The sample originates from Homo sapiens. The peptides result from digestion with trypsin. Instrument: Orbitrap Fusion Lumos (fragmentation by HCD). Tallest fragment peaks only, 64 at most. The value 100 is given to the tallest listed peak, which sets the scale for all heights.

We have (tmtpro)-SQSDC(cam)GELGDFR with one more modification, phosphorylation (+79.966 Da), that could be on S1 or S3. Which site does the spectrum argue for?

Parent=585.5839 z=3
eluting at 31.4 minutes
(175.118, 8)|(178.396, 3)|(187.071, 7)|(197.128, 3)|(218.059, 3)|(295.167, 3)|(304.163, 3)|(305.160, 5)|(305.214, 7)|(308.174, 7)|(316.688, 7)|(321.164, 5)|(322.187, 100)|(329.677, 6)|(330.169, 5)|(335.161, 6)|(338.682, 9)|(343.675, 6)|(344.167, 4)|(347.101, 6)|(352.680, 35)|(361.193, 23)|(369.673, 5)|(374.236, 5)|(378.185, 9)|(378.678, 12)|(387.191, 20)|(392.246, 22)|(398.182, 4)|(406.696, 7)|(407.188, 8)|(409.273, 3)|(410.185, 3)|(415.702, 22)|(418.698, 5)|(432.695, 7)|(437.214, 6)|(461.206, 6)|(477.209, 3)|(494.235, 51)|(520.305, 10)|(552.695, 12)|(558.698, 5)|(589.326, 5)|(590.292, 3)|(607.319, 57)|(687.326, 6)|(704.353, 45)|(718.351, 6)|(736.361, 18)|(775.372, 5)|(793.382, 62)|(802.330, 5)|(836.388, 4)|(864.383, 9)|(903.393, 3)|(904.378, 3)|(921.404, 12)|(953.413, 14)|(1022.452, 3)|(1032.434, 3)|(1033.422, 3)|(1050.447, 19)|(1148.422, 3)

For b1 at 392.246 and b2 at 520.305, S3 gives a match and placement on S1 gives none. (tmtpro)-SQS(ph)DC(cam)GELGDFR, modified at S3.

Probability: 0.99
Interpreted peaks: {"175.118": "y1", "187.071": "internal GE", "218.059": "internal C(cam)G", "304.163": "y5++", "305.160": "y2-NH3", "305.214": "intact tag", "322.187": "y2", "347.101": "internal C(cam)GE", "392.246": "b1", "437.214": "y3", "477.209": "y8++", "494.235": "y4", "520.305": "b2", "589.326": "b3-H3PO4", "590.292": "y5-NH3", "607.319": "y5", "704.353": "b4-H3PO4", "718.351": "y6-H2O", "736.361": "y6", "775.372": "y7-H2O", "793.382": "y7", "802.330": "b4", "864.383": "b5-H3PO4", "921.404": "b6-H3PO4", "953.413": "y8", "1050.447": "b7-H3PO4", "1148.422": "b7"}